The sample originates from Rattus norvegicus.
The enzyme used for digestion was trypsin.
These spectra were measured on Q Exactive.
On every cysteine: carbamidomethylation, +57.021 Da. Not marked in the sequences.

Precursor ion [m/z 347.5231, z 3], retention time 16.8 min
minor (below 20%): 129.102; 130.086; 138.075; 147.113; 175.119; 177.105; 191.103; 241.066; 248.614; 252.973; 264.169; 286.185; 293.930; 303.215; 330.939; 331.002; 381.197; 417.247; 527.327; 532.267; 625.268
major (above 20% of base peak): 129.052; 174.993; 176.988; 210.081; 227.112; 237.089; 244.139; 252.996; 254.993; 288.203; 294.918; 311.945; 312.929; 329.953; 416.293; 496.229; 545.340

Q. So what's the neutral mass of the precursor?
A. A neutral mass of 1039.547 Da follows from (m/z − 1.00728) × 3.

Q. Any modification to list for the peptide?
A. No modification to report.

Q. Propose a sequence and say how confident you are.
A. SRHDEIRK, probability 99%

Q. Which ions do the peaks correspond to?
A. 129.102 y_1-H2O, 130.086 y_1-NH3, 147.113 y_1, 191.103 b_3²⁺, 227.112 b_2-NH3, 244.139 b_2, 248.614 b_4²⁺, 264.169 y_4-H2O²⁺, 286.185 y_2-NH3, 303.215 y_2, 381.197 b_3, 416.293 y_3, 496.229 b_4, 527.327 y_4-H2O, 545.340 y_4, 625.268 b_5

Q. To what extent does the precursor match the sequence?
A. Against the calculated m/z of 347.5247, the error is -4.6 ppm.

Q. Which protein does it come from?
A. Pituitary tumor-transforming gene 1 protein-interacting protein (Pttg1ip, Q6P767), residues 153 to 160.